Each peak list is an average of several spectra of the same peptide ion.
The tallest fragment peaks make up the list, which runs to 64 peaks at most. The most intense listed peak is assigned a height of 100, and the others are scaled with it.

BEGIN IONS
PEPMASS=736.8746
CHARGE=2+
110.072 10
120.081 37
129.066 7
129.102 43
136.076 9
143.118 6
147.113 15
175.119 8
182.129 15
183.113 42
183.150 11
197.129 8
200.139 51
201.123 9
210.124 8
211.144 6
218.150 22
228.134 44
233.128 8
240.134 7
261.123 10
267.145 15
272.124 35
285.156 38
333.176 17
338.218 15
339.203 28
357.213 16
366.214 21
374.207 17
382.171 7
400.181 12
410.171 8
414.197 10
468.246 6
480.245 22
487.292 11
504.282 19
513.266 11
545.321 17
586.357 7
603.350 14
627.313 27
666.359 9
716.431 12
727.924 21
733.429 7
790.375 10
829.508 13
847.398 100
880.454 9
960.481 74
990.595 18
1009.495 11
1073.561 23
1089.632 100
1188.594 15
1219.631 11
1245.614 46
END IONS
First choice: GAVGDILGYFFDAK (secure)
PTMs: none
From protein: Transcriptional regulator LsrR (lsrR, P76141)
Position in protein: 239-252
Species: Escherichia coli
Order not fixed by the main ion series: G1-A2
Annotation:
147.113 y1
218.150 y2
333.176 y3
480.245 y4
627.313 y5
790.375 y6
847.398 y7
960.481 y8
1073.561 y9
1188.594 y10
1245.614 y11
129.066 b2
228.134 b3
285.156 b4
400.181 b5
513.266 b6
129.102 y1-H2O
201.123 y2-NH3
210.124 b3-H2O
267.145 b4-H2O
382.171 b5-H2O
200.139 a3
272.124 int. VGD
410.171 int. FFD
120.081 immonium F
136.076 immonium Y

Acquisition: Species sampled: Escherichia coli. How were the ions fragmented? By HCD.